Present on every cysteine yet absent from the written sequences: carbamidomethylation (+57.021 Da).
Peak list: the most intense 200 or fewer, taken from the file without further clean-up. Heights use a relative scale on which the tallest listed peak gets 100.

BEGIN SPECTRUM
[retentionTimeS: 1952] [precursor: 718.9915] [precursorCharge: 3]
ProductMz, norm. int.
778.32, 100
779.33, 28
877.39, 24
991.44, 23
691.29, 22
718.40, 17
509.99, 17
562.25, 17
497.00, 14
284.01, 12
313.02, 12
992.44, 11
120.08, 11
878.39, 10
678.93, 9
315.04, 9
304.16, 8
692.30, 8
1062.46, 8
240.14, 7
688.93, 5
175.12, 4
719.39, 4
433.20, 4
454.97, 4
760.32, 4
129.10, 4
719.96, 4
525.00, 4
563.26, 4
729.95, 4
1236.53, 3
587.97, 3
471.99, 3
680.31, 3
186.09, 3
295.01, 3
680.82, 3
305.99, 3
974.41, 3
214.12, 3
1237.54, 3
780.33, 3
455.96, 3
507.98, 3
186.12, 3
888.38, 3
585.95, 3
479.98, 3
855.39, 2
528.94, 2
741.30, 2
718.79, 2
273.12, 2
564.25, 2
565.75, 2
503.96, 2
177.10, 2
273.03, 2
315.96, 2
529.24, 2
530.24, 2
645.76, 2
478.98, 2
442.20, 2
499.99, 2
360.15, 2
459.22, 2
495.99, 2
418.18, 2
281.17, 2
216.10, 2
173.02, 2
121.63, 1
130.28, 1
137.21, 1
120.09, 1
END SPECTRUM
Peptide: EKNTNQGFSSANVSEEEER, probability 99%
PTMs: none | Formula: C86H135N27O38 | Theoretical neutral mass: 2153.9461 Da | Share of listed intensity explained: 61% | Backbone bonds with an ion: 10 of 18 | Residues whose order the peaks leave open: E1-F8
Assignments: 778.32: y6 | 779.33: y6 isotope | 877.39: y7 | 991.44: y8 | 691.29: y5 | 562.25: y4 | 992.44: y8 isotope | 120.08: immonium F | 878.39: y7 isotope | 304.16: y2 | 692.30: y5 isotope | 1062.46: y9 | 240.14: b2-H2O | 175.12: y1 | 433.20: y3 | 563.26: y4 isotope | 1236.53: y11 | 680.31: b13-H2O^2 | 186.09: int QG | 974.41: y8-NH3 | 214.12: int NV | 1237.54: y11 isotope | 780.33: y6 2nd isotope | 186.12: int NV-CO | 273.12: int SAN | 360.15: int SSAN | 216.10: int NT

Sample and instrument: Taxon: Homo sapiens. The peptides come from proteins digested with trypsin. Fragmentation was done with HCD.